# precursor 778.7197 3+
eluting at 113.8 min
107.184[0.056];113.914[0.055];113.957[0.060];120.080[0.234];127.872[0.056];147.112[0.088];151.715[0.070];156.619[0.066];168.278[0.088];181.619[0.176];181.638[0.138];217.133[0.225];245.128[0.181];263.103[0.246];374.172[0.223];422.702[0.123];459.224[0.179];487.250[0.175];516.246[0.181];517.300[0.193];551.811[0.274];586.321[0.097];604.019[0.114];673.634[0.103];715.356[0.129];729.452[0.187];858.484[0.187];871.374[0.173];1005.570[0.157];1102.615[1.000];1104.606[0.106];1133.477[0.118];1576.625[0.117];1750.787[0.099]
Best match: ENSASEGPVFDVPFELVELQK [90%]
Modifications: none
Formula: C105H160N24O36
Calculated mass: 2333.1427 Da
Intensity explained: 66%
Precursor neutral mass: 2333.137 Da
Marked peaks:
107.184[0.056] none;113.914[0.055] none;113.957[0.060] none;120.080[0.234] imm F;127.872[0.056] none;147.112[0.088] y(1)+;151.715[0.070] none;156.619[0.066] none;168.278[0.088] none;181.619[0.176] none;181.638[0.138] none;217.133[0.225] int. PF-CO;245.128[0.181] int. PF;263.103[0.246] int. FD;374.172[0.223] int. PFE;422.702[0.123] none;459.224[0.179] int. PVFD;487.250[0.175] none;516.246[0.181] none;517.300[0.193] y(4)+;551.811[0.274] y(9)++;586.321[0.097] int. PFELV;604.019[0.114] none;673.634[0.103] none;715.356[0.129] none;729.452[0.187] y(6)+;858.484[0.187] y(7)+;871.374[0.173] b(9)+;1005.570[0.157] y(8)+;1102.615[1.000] y(9)+;1104.606[0.106] none;1133.477[0.118] b(11)+;1576.625[0.117] none;1750.787[0.099] none

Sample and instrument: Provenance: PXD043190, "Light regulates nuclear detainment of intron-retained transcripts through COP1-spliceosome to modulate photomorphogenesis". The sample was taken from Arabidopsis thaliana. Experimental condition: genotype: DCS2 overexpression (YFP tag); treatment: immunoprecipitation bait DCS2 (YFP tag). Cleaved with trypsin. Fragmentation was carried out by HCD, with Orbitrap Fusion as the instrument.